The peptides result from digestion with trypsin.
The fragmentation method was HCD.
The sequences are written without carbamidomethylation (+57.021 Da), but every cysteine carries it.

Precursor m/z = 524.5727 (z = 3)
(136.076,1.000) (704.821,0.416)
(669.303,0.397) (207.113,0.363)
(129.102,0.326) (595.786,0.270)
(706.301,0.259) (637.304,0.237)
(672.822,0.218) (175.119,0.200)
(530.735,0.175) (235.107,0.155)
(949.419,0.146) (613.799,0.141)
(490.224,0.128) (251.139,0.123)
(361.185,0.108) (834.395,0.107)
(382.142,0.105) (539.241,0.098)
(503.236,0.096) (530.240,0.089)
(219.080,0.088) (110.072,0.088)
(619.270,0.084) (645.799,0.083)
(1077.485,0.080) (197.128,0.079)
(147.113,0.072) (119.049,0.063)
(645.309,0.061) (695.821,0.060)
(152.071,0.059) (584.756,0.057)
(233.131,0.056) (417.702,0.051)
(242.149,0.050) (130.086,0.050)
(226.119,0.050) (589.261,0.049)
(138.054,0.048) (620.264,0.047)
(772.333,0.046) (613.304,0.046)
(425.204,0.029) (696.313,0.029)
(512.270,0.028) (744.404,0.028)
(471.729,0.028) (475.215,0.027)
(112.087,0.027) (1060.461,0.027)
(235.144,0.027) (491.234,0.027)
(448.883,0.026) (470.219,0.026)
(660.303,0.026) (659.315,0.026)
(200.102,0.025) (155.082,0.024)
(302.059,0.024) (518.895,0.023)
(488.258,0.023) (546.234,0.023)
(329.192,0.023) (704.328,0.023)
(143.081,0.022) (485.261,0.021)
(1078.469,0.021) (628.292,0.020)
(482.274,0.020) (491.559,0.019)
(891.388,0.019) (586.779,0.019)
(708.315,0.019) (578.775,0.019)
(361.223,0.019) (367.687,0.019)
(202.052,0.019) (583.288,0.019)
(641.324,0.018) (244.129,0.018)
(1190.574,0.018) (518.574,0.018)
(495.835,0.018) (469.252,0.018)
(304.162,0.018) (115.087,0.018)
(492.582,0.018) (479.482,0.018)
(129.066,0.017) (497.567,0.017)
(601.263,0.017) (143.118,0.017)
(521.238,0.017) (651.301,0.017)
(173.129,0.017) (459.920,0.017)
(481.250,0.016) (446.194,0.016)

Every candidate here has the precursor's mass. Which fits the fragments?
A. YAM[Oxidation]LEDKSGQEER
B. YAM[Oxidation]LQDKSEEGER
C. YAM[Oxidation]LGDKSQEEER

Option: B; peptide: YAM[Oxidation]LQDKSEEGER.

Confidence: 0.99
Fragment assignments:
Y immonium: 136.08
y12++: 704.82
y11++: 669.30
a2: 207.11
y10++: 595.79
y6: 706.30
y11-CH4SO++: 637.30
y12-CH4SO++: 672.82
y1: 175.12
y9-NH3++: 530.74
b2: 235.11
y8: 949.42
y4: 490.22
y3: 361.19
y7: 834.40
b3: 382.14
y9++: 539.24
prec-CH4SO+++: 503.24
y9-H2O++: 530.24
AM[Oxidation] internal: 219.08
y5: 619.27
y9: 1077.49
y12-H2O++: 695.82
y7++: 417.70
LQ internal: 242.15
y12-NH3++: 696.31
y8++: 475.22
R-NH3 immonium: 112.09
y9-NH3: 1060.46
y12+++: 470.22
y11-H2O++: 660.30
prec-NH3+++: 518.90
y10-H2O++: 586.78
DK internal: 244.13
y10: 1190.57
y2: 304.16
y5-H2O: 601.26